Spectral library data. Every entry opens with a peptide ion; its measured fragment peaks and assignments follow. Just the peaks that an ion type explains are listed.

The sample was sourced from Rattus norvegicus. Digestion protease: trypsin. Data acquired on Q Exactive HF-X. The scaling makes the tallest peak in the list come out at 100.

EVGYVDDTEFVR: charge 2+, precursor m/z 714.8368
mass=201.120; abundance=86; id=a2+
mass=211.110; abundance=34; id=b2-H2O+
mass=229.120; abundance=18; id=b2+
mass=257.160; abundance=3; id=y2-NH3+
mass=268.130; abundance=13; id=b3-H2O+
mass=274.190; abundance=6; id=y2+
mass=286.140; abundance=16; id=b3+
mass=320.160; abundance=9; id=internal VGY
mass=421.260; abundance=15; id=y3+
mass=431.190; abundance=13; id=b4-H2O+
mass=449.200; abundance=5; id=b4+
mass=461.150; abundance=3; id=internal DDTE
mass=550.300; abundance=7; id=y4+
mass=651.350; abundance=55; id=y5+
mass=766.370; abundance=46; id=y6+
mass=863.390; abundance=6; id=y7-H2O+
mass=864.380; abundance=3; id=y7-NH3+
mass=881.400; abundance=100; id=y7+
mass=962.460; abundance=3; id=y8-H2O+
mass=980.470; abundance=93; id=y8+
mass=1143.530; abundance=14; id=y9+
mass=1183.530; abundance=2; id=y10-NH3+
mass=1200.550; abundance=68; id=y10+
Confidence in the match: confident, 99%

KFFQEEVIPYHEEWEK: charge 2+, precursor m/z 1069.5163
mass=423.240; abundance=7; id=b3+
mass=462.230; abundance=17; id=y3+
mass=591.280; abundance=14; id=y4+
mass=720.320; abundance=15; id=y5+
mass=809.380; abundance=11; id=b6+
mass=838.910; abundance=10; id=b13++
mass=857.380; abundance=20; id=y6+
mass=908.450; abundance=26; id=b7+
mass=1021.540; abundance=33; id=b8+
mass=1117.490; abundance=100; id=y8+
mass=1230.580; abundance=26; id=y9+
mass=1458.680; abundance=11; id=y11+
mass=1587.720; abundance=13; id=y12+
Confidence in the match: confident, 99%

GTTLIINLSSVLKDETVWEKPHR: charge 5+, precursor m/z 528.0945
mass=215.140; abundance=22; id=internal TL
mass=242.110; abundance=39; id=b3-H2O+
mass=256.130; abundance=17; id=internal SSV-H2O
mass=260.120; abundance=10; id=b3+
mass=269.170; abundance=9; id=y4++
mass=274.140; abundance=11; id=internal SSV
mass=341.220; abundance=11; id=internal IIN
mass=355.200; abundance=30; id=b4-H2O+
mass=373.210; abundance=25; id=b4+
mass=409.230; abundance=100; id=y3+
mass=426.730; abundance=40; id=y6++
mass=468.280; abundance=17; id=b5-H2O+
mass=476.260; abundance=12; id=y7++
mass=486.290; abundance=17; id=b5+
mass=513.280; abundance=11; id=y12+++
mass=513.610; abundance=12; id=y12+++ isotope
mass=537.330; abundance=50; id=y4+
mass=546.300; abundance=10; id=y13+++
mass=575.310; abundance=28; id=y14+++
mass=575.640; abundance=35; id=y14+++ isotope
mass=604.320; abundance=42; id=y15+++
mass=642.010; abundance=13; id=y16+++
mass=642.350; abundance=17; id=y16+++ isotope
mass=648.820; abundance=29; id=y10++
mass=666.370; abundance=53; id=y5+
mass=680.030; abundance=10; id=y17+++
mass=680.360; abundance=16; id=y17+++ isotope
mass=712.870; abundance=48; id=y11++
mass=769.410; abundance=31; id=y12++
mass=769.910; abundance=33; id=y12++ isotope
mass=852.450; abundance=66; id=y6+
mass=862.460; abundance=13; id=y14++
mass=905.980; abundance=28; id=y15++
mass=951.520; abundance=10; id=y7+
mass=1019.540; abundance=11; id=y17++
mass=1052.570; abundance=9; id=y8+
mass=1296.640; abundance=16; id=y10+
Confidence in the match: confident, 99%

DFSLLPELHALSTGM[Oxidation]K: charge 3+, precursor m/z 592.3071
mass=235.110; abundance=100; id=a2+
mass=245.090; abundance=3; id=b2-H2O+
mass=251.150; abundance=3; id=internal LH
mass=263.100; abundance=25; id=b2+
mass=287.170; abundance=2; id=y3-CH4SO+
mass=314.210; abundance=2; id=internal SLL
mass=322.190; abundance=3; id=internal LHA
mass=332.120; abundance=29; id=b3-H2O+
mass=350.130; abundance=14; id=b3+
mass=351.170; abundance=2; id=y3+
mass=398.720; abundance=5; id=y8-CH4SO++
mass=430.720; abundance=6; id=y8++
mass=445.210; abundance=7; id=b4-H2O+
mass=452.220; abundance=3; id=y4+
mass=455.260; abundance=4; id=y9-CH4SO++
mass=463.220; abundance=2; id=b4+
mass=475.250; abundance=6; id=y5-CH4SO+
mass=487.260; abundance=5; id=y9++
mass=519.780; abundance=2; id=y10-CH4SO++
mass=539.250; abundance=7; id=y5+
mass=542.780; abundance=2; id=y10-H2O++
mass=548.280; abundance=7; id=internal PELHA
mass=551.780; abundance=3; id=y10++
mass=568.310; abundance=32; id=y11-CH4SO++
mass=600.310; abundance=44; id=y11++
mass=624.850; abundance=7; id=y12-CH4SO++
mass=652.330; abundance=6; id=y6+
mass=656.850; abundance=8; id=y12++
mass=659.370; abundance=13; id=y7-CH4SO+
mass=661.370; abundance=7; id=internal PELHAL
mass=723.370; abundance=12; id=y7+
mass=748.390; abundance=3; id=y14-NH3++
mass=796.430; abundance=11; id=y8-CH4SO+
mass=860.430; abundance=12; id=y8+
mass=909.520; abundance=6; id=y9-CH4SO+
mass=973.510; abundance=4; id=y9+
mass=1102.550; abundance=3; id=y10+
mass=1135.610; abundance=12; id=y11-CH4SO+
mass=1199.610; abundance=13; id=y11+
Confidence in the match: confident, 99%

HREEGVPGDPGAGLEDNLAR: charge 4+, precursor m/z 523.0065
mass=226.120; abundance=15; id=internal PGA
mass=246.160; abundance=22; id=y2+
mass=270.110; abundance=72; id=internal PGD
mass=283.140; abundance=21; id=internal PGAG
mass=341.110; abundance=7; id=internal EDN-H2O
mass=354.680; abundance=6; id=b6++
mass=359.120; abundance=5; id=internal EDN
mass=359.240; abundance=11; id=y3+
mass=424.180; abundance=18; id=internal PGDPG
mass=431.710; abundance=6; id=b8++
mass=473.280; abundance=40; id=y4+
mass=489.220; abundance=100; id=b9++
mass=537.750; abundance=10; id=b10++
mass=552.250; abundance=20; id=b4+
mass=566.260; abundance=40; id=b11++
mass=571.280; abundance=6; id=y5-NH3+
mass=588.310; abundance=61; id=y5+
mass=601.780; abundance=6; id=b12++
mass=609.270; abundance=13; id=b5+
mass=630.290; abundance=19; id=b13++
mass=699.340; abundance=11; id=y6-H2O+
mass=700.330; abundance=13; id=y6-NH3+
mass=708.340; abundance=92; id=b6+
mass=717.350; abundance=90; id=y6+
mass=830.430; abundance=15; id=y7+
mass=862.420; abundance=7; id=b8+
mass=887.460; abundance=32; id=y8+
mass=977.440; abundance=42; id=b9+
Confidence in the match: confident, 99%

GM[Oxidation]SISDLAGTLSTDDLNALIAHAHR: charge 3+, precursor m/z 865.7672
mass=228.100; abundance=17; id=b3-CH4SO+
mass=274.090; abundance=88; id=b3-H2O+
mass=292.100; abundance=56; id=b3+
mass=299.170; abundance=14; id=internal LNA
mass=312.180; abundance=33; id=y2+
mass=316.150; abundance=19; id=internal ISD
mass=383.210; abundance=50; id=y3+
mass=387.170; abundance=27; id=b4-H2O+
mass=520.270; abundance=55; id=y4+
mass=591.310; abundance=100; id=y5+
mass=704.400; abundance=61; id=y6+
mass=767.390; abundance=28; id=y14++
mass=817.480; abundance=38; id=y7+
mass=823.930; abundance=13; id=y15++
mass=888.520; abundance=36; id=y8+
mass=902.970; abundance=40; id=y17++
mass=938.490; abundance=38; id=y18++
mass=995.030; abundance=12; id=y19++
mass=1002.570; abundance=44; id=y9+
mass=1052.540; abundance=12; id=y20++
mass=1087.560; abundance=17; id=y21-NH3++
mass=1096.060; abundance=35; id=y21++
mass=1115.640; abundance=32; id=y10+
mass=1230.680; abundance=26; id=y11+
mass=1345.710; abundance=25; id=y12+
mass=1446.750; abundance=25; id=y13+
mass=1533.780; abundance=49; id=y14+
mass=1646.860; abundance=13; id=y15+
Confidence in the match: confident, 99%